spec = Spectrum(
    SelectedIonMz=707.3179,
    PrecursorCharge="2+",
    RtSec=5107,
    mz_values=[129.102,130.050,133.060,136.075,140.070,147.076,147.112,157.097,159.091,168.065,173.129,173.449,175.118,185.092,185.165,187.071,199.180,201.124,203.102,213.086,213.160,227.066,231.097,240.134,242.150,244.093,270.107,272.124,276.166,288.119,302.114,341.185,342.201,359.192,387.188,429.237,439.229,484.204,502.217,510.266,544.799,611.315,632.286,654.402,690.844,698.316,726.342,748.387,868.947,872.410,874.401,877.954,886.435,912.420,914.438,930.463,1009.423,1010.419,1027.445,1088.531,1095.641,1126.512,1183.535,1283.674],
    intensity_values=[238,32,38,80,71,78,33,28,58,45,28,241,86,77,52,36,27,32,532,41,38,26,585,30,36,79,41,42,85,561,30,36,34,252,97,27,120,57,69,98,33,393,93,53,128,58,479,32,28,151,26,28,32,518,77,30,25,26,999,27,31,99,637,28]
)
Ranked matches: {"TEGVDWDTAYTR": "99%"}
Chemical formula: C61H88N16O23
Calculated monoisotopic mass: 1412.6208 Da
Error: +0.3 ppm
Intensity explained: 77%
Bond coverage: 10 of 11
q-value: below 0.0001
Species: [Clostridium] asparagiforme
Measured neutral mass: 1412.621 Da
Stretches of unproven order: T1-E2
Peak assignments:
1027.45,y_8
1183.54,y_10
231.10,b_2
288.12,b_3
203.10,a_2
912.42,y_7
726.34,y_6
611.32,y_5
359.19,a_4
129.10,internal GV-CO
439.23,y_3
1126.51,y_9
510.27,y_4
387.19,b_4
175.12,y_1
276.17,y_2
136.08,imm(Y)
502.22,b_5
698.32,p-H2O++
159.09,imm(W)
484.20,b_5-H2O
272.12,internal GVD
213.09,b_2-H2O
270.11,b_3-H2O
187.07,internal EG
302.11,internal DW
157.10,internal GV
1010.42,y_8-NH3

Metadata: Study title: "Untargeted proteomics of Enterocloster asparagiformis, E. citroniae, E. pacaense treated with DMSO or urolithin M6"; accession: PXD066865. The sample: material: cell lysate; treatment: vehicle (DMSO); time: 4 h. Proteins were digested with trypsin. The measurements were made on Orbitrap Fusion.